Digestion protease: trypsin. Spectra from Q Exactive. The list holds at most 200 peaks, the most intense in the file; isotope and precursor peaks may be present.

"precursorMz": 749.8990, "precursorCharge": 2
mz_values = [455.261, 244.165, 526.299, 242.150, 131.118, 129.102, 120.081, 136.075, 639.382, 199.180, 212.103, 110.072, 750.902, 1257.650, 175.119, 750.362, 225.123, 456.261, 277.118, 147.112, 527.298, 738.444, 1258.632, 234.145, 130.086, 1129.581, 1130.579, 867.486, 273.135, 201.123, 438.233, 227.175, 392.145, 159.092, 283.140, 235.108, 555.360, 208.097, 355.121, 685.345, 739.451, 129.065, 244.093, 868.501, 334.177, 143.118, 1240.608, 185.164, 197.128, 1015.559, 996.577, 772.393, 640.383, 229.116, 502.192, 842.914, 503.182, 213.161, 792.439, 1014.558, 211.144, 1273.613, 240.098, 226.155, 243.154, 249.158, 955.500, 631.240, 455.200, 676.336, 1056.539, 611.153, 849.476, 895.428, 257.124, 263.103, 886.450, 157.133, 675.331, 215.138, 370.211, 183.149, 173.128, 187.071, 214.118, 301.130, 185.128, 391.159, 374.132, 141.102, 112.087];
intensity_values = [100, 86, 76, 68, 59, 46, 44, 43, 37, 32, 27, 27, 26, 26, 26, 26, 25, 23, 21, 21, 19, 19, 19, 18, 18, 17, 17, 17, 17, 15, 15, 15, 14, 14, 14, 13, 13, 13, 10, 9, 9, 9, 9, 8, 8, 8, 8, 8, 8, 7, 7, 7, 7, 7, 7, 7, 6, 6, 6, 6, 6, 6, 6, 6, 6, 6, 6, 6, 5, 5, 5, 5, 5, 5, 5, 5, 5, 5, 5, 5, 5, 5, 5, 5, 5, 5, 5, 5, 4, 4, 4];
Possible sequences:
* LQQDFEVIAPNPK, 99%
Calculated mass: 1497.7827 Da | Error: +0.5 ppm | Bonds covered: 10 of 12 | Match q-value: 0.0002 | Residues whose order the peaks leave open: L1-Q2, P10-N11
Fragment ions: y1 147.11 | y2 244.17 | y4 455.26 | y5 526.30 | y6 639.38 | y7 738.44 | y8 867.49 | y9 1014.56 | y10 1129.58 | y11 1257.65 | b2 242.15 | b3 370.21 | y1-H2O 129.10 | y1-NH3 130.09 | y2-H2O 226.16 | y4-NH3 438.23 | y8-H2O 849.48 | y11-NH3 1240.61 | b2-NH3 225.12 | b8-H2O 955.50 | internal IA-CO 157.13 | internal IA 185.13 | internal VI-CO 185.16 | internal EV-CO 201.12 | internal PN 212.10 | internal VI 213.16 | internal EV 229.12 | internal DF-CO 235.11 | internal QD 244.09 | internal QQ 257.12 | internal DF 263.10 | internal FE 277.12 | internal APN 283.14 | internal DFE-H2O 374.13 | internal QDF 391.16 | internal DFE 392.15 | F immonium 120.08 | b2 M+1 243.15 | y4 M+1 456.26 | y5 M+1 527.30 | y6 M+1 640.38 | y7 M+1 739.45 | y9 M+1 1015.56 | y10 M+1 1130.58